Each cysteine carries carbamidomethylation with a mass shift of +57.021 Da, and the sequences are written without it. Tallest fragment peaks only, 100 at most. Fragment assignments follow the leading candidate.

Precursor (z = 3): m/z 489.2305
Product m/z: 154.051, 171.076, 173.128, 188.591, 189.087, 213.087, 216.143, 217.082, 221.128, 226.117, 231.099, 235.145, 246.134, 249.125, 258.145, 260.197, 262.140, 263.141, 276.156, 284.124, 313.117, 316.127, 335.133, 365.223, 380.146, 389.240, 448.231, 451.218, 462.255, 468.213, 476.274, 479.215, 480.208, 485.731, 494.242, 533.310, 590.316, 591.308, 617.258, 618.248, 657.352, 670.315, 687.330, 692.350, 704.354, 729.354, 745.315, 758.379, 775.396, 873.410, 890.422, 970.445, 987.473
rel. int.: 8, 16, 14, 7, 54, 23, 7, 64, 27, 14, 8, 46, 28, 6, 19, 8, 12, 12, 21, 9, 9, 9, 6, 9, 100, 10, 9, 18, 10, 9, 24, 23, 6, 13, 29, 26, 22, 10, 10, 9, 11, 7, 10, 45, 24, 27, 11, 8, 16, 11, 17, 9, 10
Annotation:
276.156 y2
389.240 y3
476.274 y4
590.316 y5
704.354 y6
775.396 y7
890.422 y8
987.473 y9
494.242 y9^2+
217.082 b2
380.146 b3
479.215 b4
258.145 y2-18
687.330 y6-17
970.445 y9-17
485.731 y9-17^2+
189.087 a2
451.218 a4
213.087 int. PD
235.145 int. YV-28
263.141 int. YV
284.124 int. PDA
316.127 int. NNS
Best hit: SEYVPDANNSLEK [99%]
Modified residues: none
Bonds covered: 10 of 12
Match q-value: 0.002
Neutral mass: 1464.670 Da
Specificity: one end was not made by the enzyme
Stretches of unproven order: S1-E2, E12-K13

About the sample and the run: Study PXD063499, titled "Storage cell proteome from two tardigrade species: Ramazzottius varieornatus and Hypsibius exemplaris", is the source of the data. The study's record names Ramazzottius varieornatus and Hypsibius exemplaris. Two tardigrade species with different desiccation tolerance were compared by proteomics of their isolated storage cells, aiming to identify protein differences that could explain the tolerance disparity. Storage cells were isolated from starved adult animals of each species. Sample details: material: storage cells; treatment: starved 48 h. Proteins were subjected to digestion with trypsin. Acquired on Orbitrap Exploris 480 with HCD.